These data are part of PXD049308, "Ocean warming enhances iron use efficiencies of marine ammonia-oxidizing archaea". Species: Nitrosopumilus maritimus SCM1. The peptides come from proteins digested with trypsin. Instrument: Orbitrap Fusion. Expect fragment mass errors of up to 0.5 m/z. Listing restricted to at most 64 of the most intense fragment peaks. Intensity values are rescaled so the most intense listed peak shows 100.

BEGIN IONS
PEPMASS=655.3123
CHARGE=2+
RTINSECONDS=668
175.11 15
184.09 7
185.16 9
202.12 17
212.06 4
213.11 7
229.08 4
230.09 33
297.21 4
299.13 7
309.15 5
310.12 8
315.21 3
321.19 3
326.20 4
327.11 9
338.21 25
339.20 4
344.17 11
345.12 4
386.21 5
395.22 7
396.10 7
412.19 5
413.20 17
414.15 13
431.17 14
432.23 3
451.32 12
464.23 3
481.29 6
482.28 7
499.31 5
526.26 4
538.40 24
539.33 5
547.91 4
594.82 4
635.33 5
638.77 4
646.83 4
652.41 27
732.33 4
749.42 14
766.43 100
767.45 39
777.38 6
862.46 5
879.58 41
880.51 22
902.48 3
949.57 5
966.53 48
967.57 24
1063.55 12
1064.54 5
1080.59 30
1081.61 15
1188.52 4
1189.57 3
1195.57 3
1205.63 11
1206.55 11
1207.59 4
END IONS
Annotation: 766.43 y(6), 966.53 y(8), 879.58 y(7), 767.45 y(6)+i, 230.09 b(2), 1080.59 y(9), 652.41 y(5), 338.21 y(2), 967.57 y(8)+i, 538.40 y(4), 880.51 y(7)+i, 413.20 b(4)-H2O, 202.12 a(2), 175.11 y(1), 1081.61 y(9)+i, 431.17 b(4), 749.42 y(6)-NH3, 451.32 y(3), 1063.55 y(9)-NH3, 344.17 b(3), 327.11 b(3)-NH3, 213.11 b(2)-NH3, 949.57 y(8)-NH3, 1064.54 y(9)-NH3+i, 635.33 y(5)-NH3, 539.33 y(4)+i, 862.46 y(7)-NH3, 326.20 b(3)-H2O, 526.26 b(5)-H2O, 212.06 b(2)-H2O, 432.23 b(4)+i, 1195.57 y(10), 321.19 y(2)-NH3
Peptide: NDNSINNSIYR
Reliability: very strong, 99%
Mods: none | Chemical formula: C53H84N18O21 | Calculated mass: 1308.6058 Da | Error: +3.2 ppm | Share of listed intensity explained: 77% | Cleavages seen: 10 of 10 | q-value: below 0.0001 | Source protein: Peptidase (Nmar_0333, A9A445) | Location: 617-627 | Precursor neutral mass: 1308.610 Da | Residues the ladder does not order: none